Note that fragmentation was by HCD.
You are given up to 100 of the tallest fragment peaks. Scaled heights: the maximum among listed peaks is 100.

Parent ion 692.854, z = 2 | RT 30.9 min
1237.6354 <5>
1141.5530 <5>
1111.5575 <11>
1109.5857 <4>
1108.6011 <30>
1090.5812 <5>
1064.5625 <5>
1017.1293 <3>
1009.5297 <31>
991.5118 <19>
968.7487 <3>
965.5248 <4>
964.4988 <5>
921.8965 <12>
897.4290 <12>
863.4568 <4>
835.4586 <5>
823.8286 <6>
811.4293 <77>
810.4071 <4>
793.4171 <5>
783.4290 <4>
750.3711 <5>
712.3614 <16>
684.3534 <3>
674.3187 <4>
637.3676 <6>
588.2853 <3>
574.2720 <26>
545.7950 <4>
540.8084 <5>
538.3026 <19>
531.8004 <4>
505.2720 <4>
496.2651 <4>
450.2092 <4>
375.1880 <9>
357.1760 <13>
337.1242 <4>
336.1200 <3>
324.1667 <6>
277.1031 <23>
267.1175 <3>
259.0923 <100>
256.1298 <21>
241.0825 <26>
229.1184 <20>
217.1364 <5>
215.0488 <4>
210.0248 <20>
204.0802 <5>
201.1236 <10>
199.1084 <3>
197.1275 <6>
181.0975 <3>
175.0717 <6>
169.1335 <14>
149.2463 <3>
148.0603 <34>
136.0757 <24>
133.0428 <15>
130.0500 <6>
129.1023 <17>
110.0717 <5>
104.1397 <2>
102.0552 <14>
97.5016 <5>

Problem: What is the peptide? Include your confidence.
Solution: SSVTISHVPTVEE
Confidence: confident, 99%

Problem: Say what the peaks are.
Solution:
ion	m/z
imm. E	102.0552
imm. H	110.0717
y1-H2O	130.0500
y1	148.0603
int VP-CO	169.1335
b2	175.0717
int PT-H2O	181.0975
int VP	197.1275
int PT	199.1084
int VT	201.1236
int VE	229.1184
b3-H2O	256.1298
y2-H2O	259.0923
y2	277.1031
int SHV	324.1667
b4-H2O	357.1760
b4	375.1880
b10-H2O++	496.2651
b10++	505.2720
b11-H2O++	545.7950
y5	574.2720
b7	712.3614
b8-H2O	793.4171
y7	810.4071
b8	811.4293
y8	897.4290
b10-H2O	991.5118
b10	1009.5297
b11-H2O	1090.5812
b11	1108.6011
y10	1111.5575
b12	1237.6354

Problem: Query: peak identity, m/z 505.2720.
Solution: m/z 505.2720: b10++, the first 10 residues (SSVTISHVPT), charge 2+.